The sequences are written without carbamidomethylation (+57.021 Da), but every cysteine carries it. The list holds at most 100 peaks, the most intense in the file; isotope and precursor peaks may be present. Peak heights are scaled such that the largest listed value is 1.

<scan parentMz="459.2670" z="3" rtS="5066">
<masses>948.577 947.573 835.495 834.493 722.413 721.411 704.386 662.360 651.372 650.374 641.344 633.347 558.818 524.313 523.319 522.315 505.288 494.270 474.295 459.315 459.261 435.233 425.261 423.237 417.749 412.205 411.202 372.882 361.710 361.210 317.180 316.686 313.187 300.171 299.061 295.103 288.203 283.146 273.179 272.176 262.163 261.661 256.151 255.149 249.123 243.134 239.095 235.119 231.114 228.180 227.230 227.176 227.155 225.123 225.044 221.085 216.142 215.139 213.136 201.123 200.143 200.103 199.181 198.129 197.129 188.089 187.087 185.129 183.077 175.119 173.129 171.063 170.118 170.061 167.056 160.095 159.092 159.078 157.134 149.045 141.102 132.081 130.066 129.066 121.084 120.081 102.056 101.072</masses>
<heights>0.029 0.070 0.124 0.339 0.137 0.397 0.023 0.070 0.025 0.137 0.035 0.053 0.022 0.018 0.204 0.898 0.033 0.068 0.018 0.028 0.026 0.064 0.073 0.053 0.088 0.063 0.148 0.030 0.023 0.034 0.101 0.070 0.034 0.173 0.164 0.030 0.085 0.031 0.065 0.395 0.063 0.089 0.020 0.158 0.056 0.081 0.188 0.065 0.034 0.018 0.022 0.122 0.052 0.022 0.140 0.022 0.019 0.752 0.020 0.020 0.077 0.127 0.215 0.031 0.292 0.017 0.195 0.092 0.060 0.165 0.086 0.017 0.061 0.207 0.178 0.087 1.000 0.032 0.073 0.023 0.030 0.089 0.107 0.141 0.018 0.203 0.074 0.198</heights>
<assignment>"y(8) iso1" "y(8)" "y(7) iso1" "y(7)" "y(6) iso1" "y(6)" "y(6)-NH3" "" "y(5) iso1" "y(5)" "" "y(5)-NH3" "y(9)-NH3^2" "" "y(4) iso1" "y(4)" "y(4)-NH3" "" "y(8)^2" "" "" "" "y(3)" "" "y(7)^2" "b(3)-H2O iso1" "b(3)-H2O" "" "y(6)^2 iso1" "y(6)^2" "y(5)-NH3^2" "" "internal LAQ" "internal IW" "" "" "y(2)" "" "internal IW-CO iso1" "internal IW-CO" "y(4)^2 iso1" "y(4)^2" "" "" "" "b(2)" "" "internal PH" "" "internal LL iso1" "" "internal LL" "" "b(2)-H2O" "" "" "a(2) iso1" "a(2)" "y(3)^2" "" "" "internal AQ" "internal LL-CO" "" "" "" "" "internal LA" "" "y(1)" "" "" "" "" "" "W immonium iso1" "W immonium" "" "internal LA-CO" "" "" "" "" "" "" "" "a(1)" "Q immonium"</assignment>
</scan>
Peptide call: EIWLLAQPHLR, probability 0.99
Mods: none | Theoretical neutral mass: 1374.7772 Da | Precursor error: +1.4 ppm | Bonds covered: 9 of 10 | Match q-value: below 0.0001 | Protein match: Mau operon transcriptional activator (mauR, P52685) | Protein positions: 248-258 | Neutral mass: 1374.779 Da | Order not fixed by the main ion series: E1-I2

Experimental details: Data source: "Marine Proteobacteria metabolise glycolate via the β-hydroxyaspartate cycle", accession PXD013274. Origin (species): Paracoccus denitrificans PD1222. The study asks how marine Proteobacteria assimilate glyoxylate derived from glycolate, and proposes the β-hydroxyaspartate cycle. The proteome of Paracoccus denitrificans grown on glycolate was compared with growth on succinate, with four replicate cultures per carbon source. Recorded for this sample: strain: PD1222; material: cells; time: mid-exponential phase; extract: SDS lysate, tryptic peptides (SP3). The peptides come from proteins digested with trypsin. The mass spectrometer used for acquisition was Q Exactive.